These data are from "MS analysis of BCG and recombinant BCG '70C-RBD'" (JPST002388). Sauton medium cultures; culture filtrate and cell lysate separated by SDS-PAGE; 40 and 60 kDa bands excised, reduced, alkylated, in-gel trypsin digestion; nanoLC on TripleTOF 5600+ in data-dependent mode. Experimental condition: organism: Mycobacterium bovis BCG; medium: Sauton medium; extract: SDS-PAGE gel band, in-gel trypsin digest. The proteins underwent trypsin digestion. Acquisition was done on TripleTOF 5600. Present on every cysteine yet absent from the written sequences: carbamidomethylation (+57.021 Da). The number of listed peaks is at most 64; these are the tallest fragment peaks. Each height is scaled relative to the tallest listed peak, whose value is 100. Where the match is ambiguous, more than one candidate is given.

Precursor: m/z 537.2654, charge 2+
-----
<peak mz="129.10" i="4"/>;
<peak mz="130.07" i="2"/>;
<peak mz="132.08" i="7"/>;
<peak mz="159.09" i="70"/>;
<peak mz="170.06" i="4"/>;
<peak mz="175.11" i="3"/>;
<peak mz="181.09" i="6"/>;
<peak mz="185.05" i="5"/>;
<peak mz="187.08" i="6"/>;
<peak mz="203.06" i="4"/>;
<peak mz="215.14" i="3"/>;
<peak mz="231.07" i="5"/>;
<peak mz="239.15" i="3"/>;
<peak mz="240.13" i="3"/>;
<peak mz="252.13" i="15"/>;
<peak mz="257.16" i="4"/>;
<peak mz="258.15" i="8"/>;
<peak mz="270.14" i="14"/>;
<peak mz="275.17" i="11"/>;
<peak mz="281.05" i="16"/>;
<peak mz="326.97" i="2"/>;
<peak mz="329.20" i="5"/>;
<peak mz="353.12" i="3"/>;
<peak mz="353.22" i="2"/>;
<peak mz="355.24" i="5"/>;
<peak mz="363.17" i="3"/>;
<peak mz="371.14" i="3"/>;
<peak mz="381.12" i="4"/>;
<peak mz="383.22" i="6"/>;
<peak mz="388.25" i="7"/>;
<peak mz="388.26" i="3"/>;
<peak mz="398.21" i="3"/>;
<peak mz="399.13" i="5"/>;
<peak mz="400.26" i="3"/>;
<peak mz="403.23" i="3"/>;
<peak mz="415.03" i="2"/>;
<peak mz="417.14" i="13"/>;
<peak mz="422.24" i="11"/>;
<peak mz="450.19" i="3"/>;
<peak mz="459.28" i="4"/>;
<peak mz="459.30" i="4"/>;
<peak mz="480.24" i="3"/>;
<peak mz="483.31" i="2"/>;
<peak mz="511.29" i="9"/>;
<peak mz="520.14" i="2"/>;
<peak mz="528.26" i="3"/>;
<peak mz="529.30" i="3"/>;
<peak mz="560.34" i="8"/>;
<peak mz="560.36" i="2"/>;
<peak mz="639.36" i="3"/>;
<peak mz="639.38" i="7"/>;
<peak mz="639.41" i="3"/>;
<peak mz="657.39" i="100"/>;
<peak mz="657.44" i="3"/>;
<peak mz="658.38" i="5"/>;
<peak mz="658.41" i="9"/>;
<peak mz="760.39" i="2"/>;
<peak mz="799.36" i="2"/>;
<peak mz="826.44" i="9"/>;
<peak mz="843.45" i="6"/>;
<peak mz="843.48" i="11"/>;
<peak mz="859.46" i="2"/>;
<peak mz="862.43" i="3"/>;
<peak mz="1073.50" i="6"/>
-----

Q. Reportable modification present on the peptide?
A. No modification to report.

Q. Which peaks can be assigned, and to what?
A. 129.10 [y1-H2O]; 203.06 [a2]; 231.07 [b2]; 257.16 [y2-H2O]; 258.15 [y2-NH3]; 275.17 [y2]; 329.20 [y6^2+]; 388.26 [y3]; 399.13 [b3-H2O]; 417.14 [b3]; 422.24 [y7^2+]; 511.29 [int PTALQ]; 528.26 [parent-H2O^2+]; 560.34 [y5]; 639.38 [y6-H2O]; 657.39 [y6]; 799.36 [b7]; 826.44 [y7-NH3]; 843.48 [y7]

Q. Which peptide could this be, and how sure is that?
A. DDWPTALQK
Conf.: 0.98

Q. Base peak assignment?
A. m/z 657.39 is assigned as y6, that is, the last 6 residues (PTALQK), charge 1+.